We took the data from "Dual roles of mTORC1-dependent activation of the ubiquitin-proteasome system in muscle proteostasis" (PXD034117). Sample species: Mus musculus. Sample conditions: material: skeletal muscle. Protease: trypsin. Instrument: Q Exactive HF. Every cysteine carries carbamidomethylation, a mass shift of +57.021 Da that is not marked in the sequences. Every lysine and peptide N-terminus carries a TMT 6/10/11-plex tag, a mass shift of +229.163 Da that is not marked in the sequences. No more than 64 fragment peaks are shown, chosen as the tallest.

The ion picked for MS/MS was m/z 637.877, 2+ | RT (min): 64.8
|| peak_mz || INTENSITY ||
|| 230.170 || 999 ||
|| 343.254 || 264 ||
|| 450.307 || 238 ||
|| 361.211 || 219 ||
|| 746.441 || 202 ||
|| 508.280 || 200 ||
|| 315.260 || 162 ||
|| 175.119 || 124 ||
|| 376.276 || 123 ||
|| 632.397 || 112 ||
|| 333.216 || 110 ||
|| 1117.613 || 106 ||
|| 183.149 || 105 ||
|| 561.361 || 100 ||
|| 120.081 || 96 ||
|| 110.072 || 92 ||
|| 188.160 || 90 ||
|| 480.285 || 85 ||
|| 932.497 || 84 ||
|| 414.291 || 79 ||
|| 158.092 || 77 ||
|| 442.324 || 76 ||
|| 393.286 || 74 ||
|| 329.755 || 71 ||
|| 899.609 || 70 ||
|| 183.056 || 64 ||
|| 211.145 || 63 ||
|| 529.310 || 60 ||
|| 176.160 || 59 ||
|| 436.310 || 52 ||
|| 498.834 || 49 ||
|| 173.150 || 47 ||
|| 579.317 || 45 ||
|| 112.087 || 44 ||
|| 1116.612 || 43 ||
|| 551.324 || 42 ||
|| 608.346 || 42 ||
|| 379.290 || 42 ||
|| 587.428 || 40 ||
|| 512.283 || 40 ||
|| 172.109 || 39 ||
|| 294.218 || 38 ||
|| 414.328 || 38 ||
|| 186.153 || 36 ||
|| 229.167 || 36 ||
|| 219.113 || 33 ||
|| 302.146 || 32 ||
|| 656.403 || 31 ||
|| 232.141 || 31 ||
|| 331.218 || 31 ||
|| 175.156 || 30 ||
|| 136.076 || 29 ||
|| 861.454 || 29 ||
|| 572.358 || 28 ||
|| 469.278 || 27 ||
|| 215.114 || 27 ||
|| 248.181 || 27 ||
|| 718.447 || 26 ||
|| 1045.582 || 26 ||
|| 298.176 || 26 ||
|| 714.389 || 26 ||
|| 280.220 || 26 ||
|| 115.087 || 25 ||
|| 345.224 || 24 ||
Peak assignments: 175.119 = y1 +R, 232.141 = y2 +G, 529.310 = y5 +PLS, 714.389 = y7 +AN, 861.454 = y8 +F, 932.497 = y9 +A, 343.254 = b1 +L, 414.291 = b2 +A, 561.361 = b3 +F, 632.397 = b4 +A, 746.441 = b5 +N, 158.092 = y1-17, 215.114 = y2-17, 302.146 = y3-17, 512.283 = y5-17, 315.260 = a1, 718.447 = a5, 298.176 = internal PLS, 112.087 = imm(R-17), 120.081 = imm(F), 230.170 = whole tag
ID: LAFANPLSGR
Confidence: 0.99
Competing matches: none
Modified residues: only the fixed ones; Formula: C55[13C]4H96N15[15N]O15; Cleavages seen: 7 of 9; Protein: Myozenin-2 (Myoz2, Q9JJW5); Residues: 220-229; Protein's organism: Mus musculus; Neutral mass: 1273.739 Da; Specificity: one end was not made by the enzyme; Residues whose order the peaks leave open: P6-S8